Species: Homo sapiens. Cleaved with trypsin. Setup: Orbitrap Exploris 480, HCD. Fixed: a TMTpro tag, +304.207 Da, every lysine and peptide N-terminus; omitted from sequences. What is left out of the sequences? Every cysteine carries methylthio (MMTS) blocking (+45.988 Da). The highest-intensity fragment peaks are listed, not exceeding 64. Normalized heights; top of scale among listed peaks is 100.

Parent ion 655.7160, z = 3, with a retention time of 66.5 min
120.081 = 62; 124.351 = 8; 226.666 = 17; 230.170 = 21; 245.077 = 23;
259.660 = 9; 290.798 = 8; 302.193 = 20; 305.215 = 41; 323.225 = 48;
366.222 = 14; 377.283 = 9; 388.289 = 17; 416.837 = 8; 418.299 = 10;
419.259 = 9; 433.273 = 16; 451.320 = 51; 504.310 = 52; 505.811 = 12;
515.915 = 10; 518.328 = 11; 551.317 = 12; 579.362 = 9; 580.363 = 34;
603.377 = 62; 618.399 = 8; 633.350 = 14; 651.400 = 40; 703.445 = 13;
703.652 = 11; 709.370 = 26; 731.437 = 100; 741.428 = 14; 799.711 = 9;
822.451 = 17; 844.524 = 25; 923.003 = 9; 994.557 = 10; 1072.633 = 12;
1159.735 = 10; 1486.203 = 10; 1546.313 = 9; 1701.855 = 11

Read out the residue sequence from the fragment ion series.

The precursor has m/z 655.7160 and charge 3+, which gives a neutral mass of 1964.126 Da.

y series, read from the C-terminus, beginning at water plus a proton (19.018):
y1 451.320: +432.302 = K(+304.21)
y2 580.363: +129.043 = E
y3 651.400: +71.037 = A
Gap from the last y ion to MH+: 1313.73 = residues not identified by this step

Starting from a proton (1.007), the b series reads from the N-terminus:
b1 433.273: +432.266 = Q with the terminal +304.21
b2 504.310: +71.037 = A
b3 603.377: +99.067 = V
b4 731.437: +128.060 = Q
b5 844.524: +113.087 = L/I
b7 1072.633: +228.109 = possibly D + L/I, or E + V, or M + P

From b 1072.633, y 651.400 and the neutral mass: 242.11 = possibly E + L/I, or N + Q

The steps fix QAVQL{228.109}{242.11}AEK, where a mass stands for residues that they leave open. I and L are not distinguished.

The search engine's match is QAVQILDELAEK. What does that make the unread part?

Gap 228.109 -> LD (228.111)
Gap 242.11 -> EL (242.127)
Whole peptide: calculated 1964.144 Da, measured 1964.126.

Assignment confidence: near certain
Assigned peaks: 245.077: internal-DE, 305.215: tag ion, 433.273: b1+, 451.320: y1+, 504.310: b2+, 580.363: y2+, 603.377: b3+, 651.400: y3+, 703.445: a4+, 731.437: b4+, 844.524: b5+, 1072.633: b7+